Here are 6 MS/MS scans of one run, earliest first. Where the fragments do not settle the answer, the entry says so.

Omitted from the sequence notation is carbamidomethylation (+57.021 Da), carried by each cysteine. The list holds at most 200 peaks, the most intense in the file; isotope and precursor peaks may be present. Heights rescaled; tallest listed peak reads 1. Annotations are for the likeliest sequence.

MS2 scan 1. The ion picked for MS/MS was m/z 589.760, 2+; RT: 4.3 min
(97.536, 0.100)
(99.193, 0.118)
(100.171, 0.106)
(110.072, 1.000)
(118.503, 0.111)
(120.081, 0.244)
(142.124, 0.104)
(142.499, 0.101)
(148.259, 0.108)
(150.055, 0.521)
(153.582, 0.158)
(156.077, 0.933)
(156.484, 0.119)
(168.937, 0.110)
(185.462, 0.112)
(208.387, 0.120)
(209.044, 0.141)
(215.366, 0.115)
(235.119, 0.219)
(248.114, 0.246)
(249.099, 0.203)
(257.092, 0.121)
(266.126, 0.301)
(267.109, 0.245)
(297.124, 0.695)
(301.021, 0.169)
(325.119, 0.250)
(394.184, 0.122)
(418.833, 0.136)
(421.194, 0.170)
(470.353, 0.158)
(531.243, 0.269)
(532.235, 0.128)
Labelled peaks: none made
Suggested sequence: no reliable match

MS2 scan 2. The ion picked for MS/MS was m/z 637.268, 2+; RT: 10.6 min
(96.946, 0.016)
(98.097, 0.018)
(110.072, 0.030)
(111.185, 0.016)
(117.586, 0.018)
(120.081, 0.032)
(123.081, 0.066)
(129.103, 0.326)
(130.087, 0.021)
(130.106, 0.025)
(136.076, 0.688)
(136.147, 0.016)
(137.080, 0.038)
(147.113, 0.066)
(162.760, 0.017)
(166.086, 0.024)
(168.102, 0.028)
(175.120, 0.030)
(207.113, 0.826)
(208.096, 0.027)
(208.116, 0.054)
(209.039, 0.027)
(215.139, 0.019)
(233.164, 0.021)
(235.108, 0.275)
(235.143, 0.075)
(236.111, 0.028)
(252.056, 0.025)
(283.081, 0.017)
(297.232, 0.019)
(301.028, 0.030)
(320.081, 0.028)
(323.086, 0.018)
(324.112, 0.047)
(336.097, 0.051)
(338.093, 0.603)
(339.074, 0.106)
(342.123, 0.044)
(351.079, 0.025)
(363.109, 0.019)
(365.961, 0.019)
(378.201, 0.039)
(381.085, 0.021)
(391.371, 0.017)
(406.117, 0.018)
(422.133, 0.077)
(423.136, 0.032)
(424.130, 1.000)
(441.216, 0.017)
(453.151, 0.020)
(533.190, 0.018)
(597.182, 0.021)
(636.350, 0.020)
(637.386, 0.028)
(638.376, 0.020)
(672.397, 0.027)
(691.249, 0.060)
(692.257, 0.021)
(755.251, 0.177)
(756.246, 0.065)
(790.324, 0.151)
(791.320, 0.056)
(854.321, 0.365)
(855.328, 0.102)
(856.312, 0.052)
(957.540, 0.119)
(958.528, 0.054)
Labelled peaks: none made
Suggested sequence: unidentified

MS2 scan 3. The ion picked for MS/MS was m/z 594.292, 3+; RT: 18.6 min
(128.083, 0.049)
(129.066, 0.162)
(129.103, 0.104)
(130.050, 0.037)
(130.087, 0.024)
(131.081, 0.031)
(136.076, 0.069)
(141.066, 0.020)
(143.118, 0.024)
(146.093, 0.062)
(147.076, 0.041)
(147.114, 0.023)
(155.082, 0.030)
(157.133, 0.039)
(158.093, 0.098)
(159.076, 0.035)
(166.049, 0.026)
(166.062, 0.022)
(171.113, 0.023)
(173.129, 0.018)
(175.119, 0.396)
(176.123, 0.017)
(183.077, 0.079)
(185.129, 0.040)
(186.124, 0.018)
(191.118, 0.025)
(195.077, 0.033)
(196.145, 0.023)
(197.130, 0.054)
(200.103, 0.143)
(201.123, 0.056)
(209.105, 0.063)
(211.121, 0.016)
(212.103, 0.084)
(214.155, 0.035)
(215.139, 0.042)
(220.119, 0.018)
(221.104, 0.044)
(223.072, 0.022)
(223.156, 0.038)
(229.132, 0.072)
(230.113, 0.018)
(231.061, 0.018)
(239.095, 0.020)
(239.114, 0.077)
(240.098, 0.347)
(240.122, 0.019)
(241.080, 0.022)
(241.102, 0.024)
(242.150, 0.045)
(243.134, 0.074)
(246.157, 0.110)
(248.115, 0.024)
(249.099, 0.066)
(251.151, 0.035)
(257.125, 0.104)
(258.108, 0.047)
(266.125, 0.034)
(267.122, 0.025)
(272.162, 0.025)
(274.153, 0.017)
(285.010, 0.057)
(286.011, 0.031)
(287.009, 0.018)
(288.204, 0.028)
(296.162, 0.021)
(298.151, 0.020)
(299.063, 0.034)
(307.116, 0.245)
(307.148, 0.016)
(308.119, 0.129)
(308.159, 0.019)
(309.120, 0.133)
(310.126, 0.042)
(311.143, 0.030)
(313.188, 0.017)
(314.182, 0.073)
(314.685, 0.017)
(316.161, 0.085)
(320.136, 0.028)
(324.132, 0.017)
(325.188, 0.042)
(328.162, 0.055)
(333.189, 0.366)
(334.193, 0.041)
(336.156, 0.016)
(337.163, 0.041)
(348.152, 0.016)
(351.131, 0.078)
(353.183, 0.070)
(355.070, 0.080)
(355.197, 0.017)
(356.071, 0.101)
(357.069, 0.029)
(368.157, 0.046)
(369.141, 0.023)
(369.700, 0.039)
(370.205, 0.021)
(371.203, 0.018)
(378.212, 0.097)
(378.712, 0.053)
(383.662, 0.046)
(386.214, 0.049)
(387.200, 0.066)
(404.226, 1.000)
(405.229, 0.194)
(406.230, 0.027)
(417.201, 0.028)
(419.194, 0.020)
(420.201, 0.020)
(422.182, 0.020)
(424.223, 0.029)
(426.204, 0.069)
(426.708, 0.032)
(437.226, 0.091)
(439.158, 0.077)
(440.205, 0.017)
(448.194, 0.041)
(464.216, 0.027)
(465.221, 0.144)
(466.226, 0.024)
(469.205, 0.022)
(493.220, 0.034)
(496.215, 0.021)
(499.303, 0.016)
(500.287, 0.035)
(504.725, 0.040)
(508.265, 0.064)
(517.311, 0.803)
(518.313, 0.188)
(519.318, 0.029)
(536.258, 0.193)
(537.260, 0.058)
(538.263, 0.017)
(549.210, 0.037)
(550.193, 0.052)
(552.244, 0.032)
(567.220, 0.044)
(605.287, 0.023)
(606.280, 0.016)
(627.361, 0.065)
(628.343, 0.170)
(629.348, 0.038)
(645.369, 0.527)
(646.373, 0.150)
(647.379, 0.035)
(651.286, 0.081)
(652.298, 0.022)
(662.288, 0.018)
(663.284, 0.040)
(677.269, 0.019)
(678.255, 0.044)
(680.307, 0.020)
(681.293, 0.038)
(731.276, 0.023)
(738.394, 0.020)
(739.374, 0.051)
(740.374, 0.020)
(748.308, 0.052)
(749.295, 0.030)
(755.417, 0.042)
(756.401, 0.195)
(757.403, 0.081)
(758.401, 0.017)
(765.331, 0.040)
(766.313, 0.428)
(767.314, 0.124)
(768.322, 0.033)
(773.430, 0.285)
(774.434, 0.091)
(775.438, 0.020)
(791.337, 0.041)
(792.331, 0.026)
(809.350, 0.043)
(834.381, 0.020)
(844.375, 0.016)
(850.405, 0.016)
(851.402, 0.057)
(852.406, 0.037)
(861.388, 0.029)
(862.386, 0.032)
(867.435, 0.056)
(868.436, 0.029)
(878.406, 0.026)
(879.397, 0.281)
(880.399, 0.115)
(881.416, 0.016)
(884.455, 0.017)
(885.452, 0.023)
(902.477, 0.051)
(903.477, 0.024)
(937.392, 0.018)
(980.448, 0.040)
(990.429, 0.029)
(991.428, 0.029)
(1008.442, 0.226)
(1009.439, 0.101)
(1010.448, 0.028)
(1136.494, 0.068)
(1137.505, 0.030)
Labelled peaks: none made
Suggested sequence: none found
Some peaks fit a peptide that may have been co-isolated: AQQHANDLEQQLASAR (3+, m/z 593.96): y1+ 175.119, b2+ 200.103, y2+ 246.157, b3+ 328.162, y3+ 333.189, y4+ 404.226, b4+ 465.221, y5+ 517.311, b5+ 536.258, y6+ 645.369, b7+ 765.331, y7+ 773.430, b8+ 878.406

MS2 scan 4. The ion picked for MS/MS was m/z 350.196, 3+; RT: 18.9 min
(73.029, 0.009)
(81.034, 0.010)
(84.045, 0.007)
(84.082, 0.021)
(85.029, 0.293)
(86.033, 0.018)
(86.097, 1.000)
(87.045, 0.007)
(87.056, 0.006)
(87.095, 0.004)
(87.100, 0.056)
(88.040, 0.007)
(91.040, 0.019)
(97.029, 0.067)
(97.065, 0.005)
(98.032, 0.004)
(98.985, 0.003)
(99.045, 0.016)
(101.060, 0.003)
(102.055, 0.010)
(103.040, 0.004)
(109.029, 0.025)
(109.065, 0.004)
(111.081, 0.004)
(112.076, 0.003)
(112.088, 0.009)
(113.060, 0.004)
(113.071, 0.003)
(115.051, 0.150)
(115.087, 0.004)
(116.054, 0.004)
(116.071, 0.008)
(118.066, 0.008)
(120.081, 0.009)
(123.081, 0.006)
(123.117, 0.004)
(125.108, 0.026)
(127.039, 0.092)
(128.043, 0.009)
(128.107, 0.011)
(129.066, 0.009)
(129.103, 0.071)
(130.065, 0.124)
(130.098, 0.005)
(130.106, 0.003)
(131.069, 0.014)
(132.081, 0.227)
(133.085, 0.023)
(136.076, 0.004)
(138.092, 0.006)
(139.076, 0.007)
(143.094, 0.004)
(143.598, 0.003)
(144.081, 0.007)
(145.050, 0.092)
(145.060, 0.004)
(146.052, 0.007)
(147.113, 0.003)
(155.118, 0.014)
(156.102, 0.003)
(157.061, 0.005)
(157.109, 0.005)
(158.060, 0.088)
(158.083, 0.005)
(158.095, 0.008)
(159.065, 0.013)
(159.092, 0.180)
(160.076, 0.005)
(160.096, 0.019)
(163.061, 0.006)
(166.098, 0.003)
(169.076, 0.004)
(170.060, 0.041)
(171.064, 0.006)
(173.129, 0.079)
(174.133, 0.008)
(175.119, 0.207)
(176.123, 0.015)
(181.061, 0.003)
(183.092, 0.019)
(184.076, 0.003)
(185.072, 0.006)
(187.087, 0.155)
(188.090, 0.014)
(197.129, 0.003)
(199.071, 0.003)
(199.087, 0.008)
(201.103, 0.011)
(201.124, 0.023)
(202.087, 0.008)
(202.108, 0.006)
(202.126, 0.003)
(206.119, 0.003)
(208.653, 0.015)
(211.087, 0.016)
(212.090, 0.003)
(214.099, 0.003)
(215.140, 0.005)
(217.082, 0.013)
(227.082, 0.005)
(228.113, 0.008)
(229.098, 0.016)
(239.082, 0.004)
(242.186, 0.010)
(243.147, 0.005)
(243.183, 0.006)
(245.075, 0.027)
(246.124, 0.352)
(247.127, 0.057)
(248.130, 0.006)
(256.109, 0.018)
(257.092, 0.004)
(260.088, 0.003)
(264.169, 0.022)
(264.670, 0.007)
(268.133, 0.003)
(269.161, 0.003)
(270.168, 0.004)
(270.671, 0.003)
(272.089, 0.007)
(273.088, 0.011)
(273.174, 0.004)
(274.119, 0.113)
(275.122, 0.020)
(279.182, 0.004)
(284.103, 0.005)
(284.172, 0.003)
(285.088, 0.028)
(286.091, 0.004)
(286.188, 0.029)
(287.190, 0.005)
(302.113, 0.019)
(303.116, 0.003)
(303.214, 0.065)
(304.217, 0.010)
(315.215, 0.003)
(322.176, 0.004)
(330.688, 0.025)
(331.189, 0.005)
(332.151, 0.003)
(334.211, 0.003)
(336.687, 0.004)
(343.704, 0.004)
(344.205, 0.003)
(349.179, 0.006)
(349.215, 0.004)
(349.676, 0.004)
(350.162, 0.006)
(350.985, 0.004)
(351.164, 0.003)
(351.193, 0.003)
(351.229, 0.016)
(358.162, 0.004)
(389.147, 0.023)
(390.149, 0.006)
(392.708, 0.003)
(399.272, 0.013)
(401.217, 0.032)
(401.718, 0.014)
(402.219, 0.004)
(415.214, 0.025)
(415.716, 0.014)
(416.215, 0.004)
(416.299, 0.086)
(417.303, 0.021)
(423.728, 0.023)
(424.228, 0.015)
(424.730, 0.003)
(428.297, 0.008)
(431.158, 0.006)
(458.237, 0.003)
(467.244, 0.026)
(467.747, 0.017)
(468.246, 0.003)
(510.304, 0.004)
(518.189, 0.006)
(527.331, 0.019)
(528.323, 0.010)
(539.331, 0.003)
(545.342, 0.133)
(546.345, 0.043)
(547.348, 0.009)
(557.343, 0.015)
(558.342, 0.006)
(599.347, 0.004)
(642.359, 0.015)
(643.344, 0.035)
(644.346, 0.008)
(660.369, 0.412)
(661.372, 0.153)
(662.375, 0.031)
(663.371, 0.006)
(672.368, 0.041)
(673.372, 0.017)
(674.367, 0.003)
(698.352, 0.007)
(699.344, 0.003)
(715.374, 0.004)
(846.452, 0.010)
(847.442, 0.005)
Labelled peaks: none made
Suggested sequence: no confident match

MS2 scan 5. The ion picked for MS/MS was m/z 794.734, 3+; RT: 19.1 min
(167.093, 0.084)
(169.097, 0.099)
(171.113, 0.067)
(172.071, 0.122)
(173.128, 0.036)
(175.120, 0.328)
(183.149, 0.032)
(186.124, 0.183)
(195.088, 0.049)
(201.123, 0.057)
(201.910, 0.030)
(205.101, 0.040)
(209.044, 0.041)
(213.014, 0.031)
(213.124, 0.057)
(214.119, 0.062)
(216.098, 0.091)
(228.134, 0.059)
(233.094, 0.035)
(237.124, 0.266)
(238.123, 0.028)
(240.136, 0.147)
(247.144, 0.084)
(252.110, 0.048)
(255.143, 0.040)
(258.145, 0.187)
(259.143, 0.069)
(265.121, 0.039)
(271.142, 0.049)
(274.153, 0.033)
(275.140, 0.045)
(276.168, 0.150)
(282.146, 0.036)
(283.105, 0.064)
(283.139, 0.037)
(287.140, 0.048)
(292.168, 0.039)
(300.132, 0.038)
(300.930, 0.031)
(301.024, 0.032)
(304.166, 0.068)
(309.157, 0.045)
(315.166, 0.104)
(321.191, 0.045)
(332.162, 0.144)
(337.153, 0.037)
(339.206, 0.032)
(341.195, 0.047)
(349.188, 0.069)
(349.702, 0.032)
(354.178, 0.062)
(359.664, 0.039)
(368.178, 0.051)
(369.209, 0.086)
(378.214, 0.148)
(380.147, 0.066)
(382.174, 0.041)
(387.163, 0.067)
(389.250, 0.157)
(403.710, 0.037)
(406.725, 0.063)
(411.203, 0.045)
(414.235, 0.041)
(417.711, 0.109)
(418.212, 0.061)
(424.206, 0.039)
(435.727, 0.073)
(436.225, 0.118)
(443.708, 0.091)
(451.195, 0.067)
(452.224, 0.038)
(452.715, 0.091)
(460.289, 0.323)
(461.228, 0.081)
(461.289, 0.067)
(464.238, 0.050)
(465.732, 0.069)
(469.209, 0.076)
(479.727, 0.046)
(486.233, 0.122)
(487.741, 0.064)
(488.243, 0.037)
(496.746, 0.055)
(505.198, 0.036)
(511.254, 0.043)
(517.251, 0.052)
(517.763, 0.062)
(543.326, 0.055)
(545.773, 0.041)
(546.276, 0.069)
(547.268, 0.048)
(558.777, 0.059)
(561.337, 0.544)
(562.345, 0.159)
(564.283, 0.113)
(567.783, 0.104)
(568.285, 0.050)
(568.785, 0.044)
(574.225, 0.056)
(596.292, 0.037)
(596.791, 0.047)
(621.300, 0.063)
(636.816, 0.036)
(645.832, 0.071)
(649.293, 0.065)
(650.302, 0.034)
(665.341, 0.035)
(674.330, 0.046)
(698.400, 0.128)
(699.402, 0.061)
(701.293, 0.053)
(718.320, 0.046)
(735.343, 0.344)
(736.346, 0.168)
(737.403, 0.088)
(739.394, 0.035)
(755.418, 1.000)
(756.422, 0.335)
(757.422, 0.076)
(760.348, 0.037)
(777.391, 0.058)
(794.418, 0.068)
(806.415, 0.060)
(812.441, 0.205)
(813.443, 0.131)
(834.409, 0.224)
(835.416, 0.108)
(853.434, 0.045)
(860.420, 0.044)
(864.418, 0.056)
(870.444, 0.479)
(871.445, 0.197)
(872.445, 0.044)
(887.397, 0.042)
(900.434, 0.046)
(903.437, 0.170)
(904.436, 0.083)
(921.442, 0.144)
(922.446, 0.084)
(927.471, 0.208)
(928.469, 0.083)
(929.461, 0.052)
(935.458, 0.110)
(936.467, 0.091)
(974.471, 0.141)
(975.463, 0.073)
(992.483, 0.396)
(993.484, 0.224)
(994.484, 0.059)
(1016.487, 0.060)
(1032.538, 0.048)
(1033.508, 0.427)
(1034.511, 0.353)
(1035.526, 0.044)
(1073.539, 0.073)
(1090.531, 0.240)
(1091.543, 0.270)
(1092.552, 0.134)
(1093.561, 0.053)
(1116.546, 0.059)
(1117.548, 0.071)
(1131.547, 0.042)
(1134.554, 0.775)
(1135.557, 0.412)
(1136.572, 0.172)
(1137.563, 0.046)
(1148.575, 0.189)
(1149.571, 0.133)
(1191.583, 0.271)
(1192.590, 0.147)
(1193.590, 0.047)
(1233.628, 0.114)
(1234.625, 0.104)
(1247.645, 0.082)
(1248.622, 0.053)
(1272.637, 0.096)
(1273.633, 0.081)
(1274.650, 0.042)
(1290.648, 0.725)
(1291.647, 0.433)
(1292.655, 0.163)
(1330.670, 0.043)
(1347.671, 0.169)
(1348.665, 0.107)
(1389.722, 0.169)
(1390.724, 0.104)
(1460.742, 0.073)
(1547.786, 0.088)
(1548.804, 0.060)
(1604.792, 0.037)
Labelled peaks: none made
Suggested sequence: no reliable match

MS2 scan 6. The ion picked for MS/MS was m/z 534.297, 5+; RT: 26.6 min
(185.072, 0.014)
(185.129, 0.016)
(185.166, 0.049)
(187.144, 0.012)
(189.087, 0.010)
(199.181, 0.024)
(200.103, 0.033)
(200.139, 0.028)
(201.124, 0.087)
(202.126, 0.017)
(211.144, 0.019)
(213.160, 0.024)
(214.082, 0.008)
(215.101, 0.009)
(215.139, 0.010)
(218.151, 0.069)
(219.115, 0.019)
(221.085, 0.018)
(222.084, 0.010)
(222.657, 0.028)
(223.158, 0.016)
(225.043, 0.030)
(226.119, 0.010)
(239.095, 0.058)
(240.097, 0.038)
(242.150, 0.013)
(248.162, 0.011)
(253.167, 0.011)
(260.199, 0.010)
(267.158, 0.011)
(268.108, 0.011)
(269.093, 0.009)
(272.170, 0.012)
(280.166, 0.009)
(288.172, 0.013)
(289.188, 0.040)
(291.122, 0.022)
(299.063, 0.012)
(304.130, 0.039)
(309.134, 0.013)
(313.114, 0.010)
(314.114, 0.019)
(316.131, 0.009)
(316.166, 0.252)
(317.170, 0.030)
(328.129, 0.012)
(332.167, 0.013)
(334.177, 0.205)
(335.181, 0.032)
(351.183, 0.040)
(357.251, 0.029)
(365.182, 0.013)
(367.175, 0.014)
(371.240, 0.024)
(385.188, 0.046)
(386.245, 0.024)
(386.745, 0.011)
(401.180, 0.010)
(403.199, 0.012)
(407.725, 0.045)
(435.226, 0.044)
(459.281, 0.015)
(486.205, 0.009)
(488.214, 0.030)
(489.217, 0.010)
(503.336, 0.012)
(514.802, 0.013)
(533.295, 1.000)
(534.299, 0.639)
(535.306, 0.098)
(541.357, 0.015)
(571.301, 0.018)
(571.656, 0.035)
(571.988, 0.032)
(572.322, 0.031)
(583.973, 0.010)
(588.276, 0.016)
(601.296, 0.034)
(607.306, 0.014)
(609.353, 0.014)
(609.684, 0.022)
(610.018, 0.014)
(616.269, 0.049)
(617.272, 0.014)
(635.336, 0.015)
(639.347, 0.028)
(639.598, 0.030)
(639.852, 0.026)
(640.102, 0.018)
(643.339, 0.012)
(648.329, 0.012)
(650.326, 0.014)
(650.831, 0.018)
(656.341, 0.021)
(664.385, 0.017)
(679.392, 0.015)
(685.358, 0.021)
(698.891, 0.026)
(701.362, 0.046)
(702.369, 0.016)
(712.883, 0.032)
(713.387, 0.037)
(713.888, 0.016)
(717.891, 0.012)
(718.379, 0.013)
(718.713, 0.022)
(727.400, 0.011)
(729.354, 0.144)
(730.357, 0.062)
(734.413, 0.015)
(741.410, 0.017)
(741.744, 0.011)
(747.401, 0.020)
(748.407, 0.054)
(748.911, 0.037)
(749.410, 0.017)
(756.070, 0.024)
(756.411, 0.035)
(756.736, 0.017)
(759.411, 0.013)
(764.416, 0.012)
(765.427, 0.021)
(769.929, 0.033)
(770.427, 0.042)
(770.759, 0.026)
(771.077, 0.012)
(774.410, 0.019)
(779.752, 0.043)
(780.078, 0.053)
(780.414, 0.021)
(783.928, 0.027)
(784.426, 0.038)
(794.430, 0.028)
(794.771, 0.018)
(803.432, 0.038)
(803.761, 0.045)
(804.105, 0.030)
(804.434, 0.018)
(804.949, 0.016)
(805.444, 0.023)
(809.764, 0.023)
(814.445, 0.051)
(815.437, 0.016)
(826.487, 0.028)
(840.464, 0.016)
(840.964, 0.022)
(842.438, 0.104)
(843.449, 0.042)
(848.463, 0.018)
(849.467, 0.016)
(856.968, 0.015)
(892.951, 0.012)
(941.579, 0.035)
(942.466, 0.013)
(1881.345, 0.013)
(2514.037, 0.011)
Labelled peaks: none made
Suggested sequence: unknown

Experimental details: Sample origin: Nitrospira moscoviensis. The sample: strain: M-1; genome: NZ_CP011801.1; material: cells; medium: NOB mineral salts medium with nitrite; setting: membrane bioreactor, steady state; extract: membrane protein fraction (DDM solubilised). Digestion enzyme: trypsin. The data come from Q Exactive.